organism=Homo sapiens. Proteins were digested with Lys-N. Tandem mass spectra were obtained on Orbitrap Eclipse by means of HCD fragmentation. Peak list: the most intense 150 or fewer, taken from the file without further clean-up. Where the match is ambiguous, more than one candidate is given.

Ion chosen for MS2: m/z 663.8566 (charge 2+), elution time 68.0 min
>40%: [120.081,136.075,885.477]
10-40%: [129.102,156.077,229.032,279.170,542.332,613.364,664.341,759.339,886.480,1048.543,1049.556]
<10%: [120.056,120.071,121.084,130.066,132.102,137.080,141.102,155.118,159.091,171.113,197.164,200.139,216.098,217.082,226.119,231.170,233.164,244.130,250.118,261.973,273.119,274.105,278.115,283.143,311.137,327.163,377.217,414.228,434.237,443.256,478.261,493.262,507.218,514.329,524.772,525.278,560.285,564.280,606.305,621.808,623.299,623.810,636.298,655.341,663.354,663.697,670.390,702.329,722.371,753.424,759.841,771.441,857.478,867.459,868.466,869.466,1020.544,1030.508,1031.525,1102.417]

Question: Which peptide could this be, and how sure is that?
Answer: KSQVVAGTNYFI [0.99]

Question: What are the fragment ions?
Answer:
- 120.081: immonium F
- 121.084: immonium F isotope
- 132.102: y1
- 136.075: immonium Y
- 137.080: immonium Y isotope
- 171.113: internal VA
- 216.098: internal SQ
- 250.118: internal NY-CO
- 273.119: internal GTN
- 278.115: internal NY
- 279.170: y2
- 283.143: internal YF-CO
- 311.137: internal YF
- 327.163: b3-NH3
- 377.217: b8-H2O²⁺
- 434.237: b9-H2O²⁺
- 443.256: b4
- 524.772: b10²⁺
- 525.278: b10²⁺ isotope
- 542.332: b5
- 613.364: b6
- 655.341: p-NH3²⁺
- 670.390: b7
- 753.424: b8-H2O
- 771.441: b8
- 857.478: a9
- 867.459: b9-H2O
- 868.466: b9-NH3
- 869.466: b9-NH3 isotope
- 885.477: b9
- 886.480: b9 isotope
- 1020.544: a10
- 1031.525: b10-NH3
- 1048.543: b10

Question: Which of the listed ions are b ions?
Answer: b4, b5, b6, b7, b8, b9 and b10.